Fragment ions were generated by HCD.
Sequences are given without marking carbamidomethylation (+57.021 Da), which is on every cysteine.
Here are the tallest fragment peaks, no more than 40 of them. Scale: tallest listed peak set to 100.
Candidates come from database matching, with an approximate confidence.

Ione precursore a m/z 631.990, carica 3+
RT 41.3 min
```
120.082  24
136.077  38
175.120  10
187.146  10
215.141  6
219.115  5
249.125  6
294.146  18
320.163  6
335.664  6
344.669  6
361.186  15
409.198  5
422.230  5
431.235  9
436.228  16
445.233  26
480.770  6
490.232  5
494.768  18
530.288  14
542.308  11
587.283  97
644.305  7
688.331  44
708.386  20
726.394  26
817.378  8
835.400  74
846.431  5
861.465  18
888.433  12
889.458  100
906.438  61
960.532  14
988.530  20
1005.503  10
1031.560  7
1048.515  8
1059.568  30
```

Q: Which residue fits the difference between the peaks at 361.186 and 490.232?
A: For a gap of 129.046, the match is glutamate (E), with residue mass 129.043.

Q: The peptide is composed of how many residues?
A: Length: 17 residues.

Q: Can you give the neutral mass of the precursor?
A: 1892.948 Da, obtained as 3 × (m/z − 1.00728).

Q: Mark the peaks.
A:
- y1, 175.120
- y3, 361.186
- y4, 490.232
- y5, 587.283
- y5 2+, 294.146
- y6, 688.331
- y6 2+, 344.669
- y7, 835.400
- y8, 906.438
- y9, 1005.503
- b5, 542.308
- b7, 726.394
- b8, 889.458
- b8 2+, 445.233
- b9, 988.530
- b9 2+, 494.768
- b10, 1059.568
- b10 2+, 530.288
- y6-H2O 2+, 335.664
- y7-H2O 2+, 409.198
- y8-H2O, 888.433
- b7-H2O, 708.386
- b8-H2O 2+, 436.228
- a8, 861.465
- a9, 960.532
- internal-IT-CO, 187.146
- internal-IT, 215.141
- internal-AF, 219.115
- internal-FT, 249.125
- internal-AFT, 320.163
- immonium F, 120.082
- immonium Y, 136.077

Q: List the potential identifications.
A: {"GNRITPSYVAFTPEGER": "99%"}